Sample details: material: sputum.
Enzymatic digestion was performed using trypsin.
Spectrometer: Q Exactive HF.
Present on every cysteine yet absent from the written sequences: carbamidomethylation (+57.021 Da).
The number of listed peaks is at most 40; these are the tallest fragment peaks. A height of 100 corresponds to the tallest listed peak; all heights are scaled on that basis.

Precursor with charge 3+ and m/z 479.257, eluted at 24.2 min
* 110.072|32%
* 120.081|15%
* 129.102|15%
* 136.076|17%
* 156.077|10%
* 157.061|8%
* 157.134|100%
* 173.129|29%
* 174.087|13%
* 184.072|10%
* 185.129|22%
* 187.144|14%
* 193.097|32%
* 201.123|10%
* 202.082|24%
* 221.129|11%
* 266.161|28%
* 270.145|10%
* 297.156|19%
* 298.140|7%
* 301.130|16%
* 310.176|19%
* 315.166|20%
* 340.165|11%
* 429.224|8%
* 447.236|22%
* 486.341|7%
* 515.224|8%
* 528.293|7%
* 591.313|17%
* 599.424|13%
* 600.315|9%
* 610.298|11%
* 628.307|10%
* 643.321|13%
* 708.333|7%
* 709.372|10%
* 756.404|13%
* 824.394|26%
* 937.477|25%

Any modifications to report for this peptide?
Modifications to report: none.

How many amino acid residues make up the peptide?
Residues: 12.

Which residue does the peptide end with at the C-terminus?
It is tyrosine (Y).

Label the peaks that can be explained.
y2 +KY = 310.176, y3 +H = 447.236, y4 +Y = 610.298, y5 +V = 709.372, y6 +D = 824.394, y7 +I = 937.477, b2 +AL = 185.129, y3-H2O = 429.224, a2 = 157.134, internal SI-CO = 173.129, internal NS-CO = 174.087, internal NS-H2O = 184.072, internal SI = 201.123, internal NS = 202.082, internal HK = 266.161, internal LNS-H2O = 297.156, internal YH = 301.130, internal LNS = 315.166, internal DVYH = 515.224, internal VYHK = 528.293, Imm-H = 110.072, Imm-Y = 136.076

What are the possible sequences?
ALNSIIDVYHKY, confident, 99%

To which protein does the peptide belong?
Protein S100-A8 (S100A8, P05109), residues 8 to 19.

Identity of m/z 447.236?
The peak at m/z 447.236 comes from y3, that is, the last 3 residues (HKY), charge 1+.

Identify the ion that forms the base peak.
m/z 157.134 is assigned as a2, that is, the first 2 residues (AL), charge 1+, minus CO.